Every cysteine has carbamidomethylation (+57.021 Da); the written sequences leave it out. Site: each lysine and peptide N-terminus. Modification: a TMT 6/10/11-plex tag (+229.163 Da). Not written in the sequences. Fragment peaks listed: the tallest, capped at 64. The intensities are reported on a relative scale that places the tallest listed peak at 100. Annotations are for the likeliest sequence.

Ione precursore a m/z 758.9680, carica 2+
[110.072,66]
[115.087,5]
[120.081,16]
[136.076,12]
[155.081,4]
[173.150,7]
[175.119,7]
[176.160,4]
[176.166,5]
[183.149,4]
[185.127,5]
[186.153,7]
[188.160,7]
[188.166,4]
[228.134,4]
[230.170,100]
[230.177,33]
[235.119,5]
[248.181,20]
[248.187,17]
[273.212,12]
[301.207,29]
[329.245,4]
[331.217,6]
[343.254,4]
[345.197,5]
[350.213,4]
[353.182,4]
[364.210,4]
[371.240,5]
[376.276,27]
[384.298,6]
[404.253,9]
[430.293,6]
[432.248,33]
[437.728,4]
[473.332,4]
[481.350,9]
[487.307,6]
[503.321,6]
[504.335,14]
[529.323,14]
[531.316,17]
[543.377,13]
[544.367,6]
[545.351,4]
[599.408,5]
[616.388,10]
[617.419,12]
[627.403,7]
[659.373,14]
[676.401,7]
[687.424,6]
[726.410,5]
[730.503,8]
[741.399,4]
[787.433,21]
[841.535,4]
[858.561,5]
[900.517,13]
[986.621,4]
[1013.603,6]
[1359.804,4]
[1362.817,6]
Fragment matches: 376.28 y1 +K; 504.34 y2 +Q; 617.42 y3 +L; 730.50 y4 +L; 858.56 y5 +Q; 986.62 y6 +Q; 301.21 b1 +A; 432.25 b2 +M; 531.32 b3 +V; 659.37 b4 +Q; 787.43 b5 +Q; 900.52 b6 +L; 1013.60 b7 +L; 487.31 y2-NH3; 599.41 y3-H2O; 841.54 y5-NH3; 273.21 a1; 404.25 a2; 503.32 a3; 230.17 cleaved tag
Top candidate: AMVQQLLQK, 99%
Formula: C62[13C]8H123N15[15N]2O17S; Organism: Homo sapiens

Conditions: This one is from Homo sapiens. Experimental condition: run type: fraction series; material: cells; fraction: 8. The proteins were cleaved with trypsin. Peptides were fragmented with HCD and the spectra were recorded on Q Exactive HF.